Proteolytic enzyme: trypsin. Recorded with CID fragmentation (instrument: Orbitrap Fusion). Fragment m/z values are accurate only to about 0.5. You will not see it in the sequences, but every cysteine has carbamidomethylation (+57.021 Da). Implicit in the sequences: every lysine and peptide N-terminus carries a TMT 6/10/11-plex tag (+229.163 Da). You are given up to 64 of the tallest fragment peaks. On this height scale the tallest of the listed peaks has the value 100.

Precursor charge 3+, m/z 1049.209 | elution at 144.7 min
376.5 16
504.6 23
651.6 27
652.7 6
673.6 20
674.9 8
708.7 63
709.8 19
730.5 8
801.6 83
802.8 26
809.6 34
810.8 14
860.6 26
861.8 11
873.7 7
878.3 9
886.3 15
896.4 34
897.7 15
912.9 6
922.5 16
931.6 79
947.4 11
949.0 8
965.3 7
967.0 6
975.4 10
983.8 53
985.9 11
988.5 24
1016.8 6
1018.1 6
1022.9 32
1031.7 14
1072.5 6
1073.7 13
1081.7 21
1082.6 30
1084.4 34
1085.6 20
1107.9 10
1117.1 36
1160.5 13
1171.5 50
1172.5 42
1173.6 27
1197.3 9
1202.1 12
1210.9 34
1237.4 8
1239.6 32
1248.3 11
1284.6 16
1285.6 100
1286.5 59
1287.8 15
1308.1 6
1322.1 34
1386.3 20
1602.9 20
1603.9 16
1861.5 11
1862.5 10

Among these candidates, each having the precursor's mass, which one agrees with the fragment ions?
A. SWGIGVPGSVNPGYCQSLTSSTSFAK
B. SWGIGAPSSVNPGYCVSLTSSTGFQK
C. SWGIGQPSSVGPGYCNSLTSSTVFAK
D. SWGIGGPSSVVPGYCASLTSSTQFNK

B = SWGIGAPSSVNPGYCVSLTSSTGFQK. b and y ion matches: 9 for A, 22 for B, 7 for C and 6 for D.

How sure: almost certain, 99%
Fragment ions: 376.5 -> y1, 504.6 -> y2, 651.6 -> y3, 652.7 -> y3+i, 673.6 -> b4, 708.7 -> y4, 709.8 -> y4+i, 730.5 -> b5, 801.6 -> b6, 809.6 -> y5, 896.4 -> y6, 975.4 -> b17²⁺, 983.8 -> y7, 988.5 -> y16²⁺, 1022.9 -> b18-H2O²⁺, 1031.7 -> b18²⁺, 1084.4 -> y8, 1210.9 -> b22-H2O²⁺, 1237.4 -> y22²⁺, 1239.6 -> b23-H2O²⁺, 1248.3 -> b23²⁺, 1284.6 -> y10 or y23-H2O²⁺, 1322.1 -> b24²⁺ or y24²⁺, 1602.9 -> b14, 1603.9 -> b14+i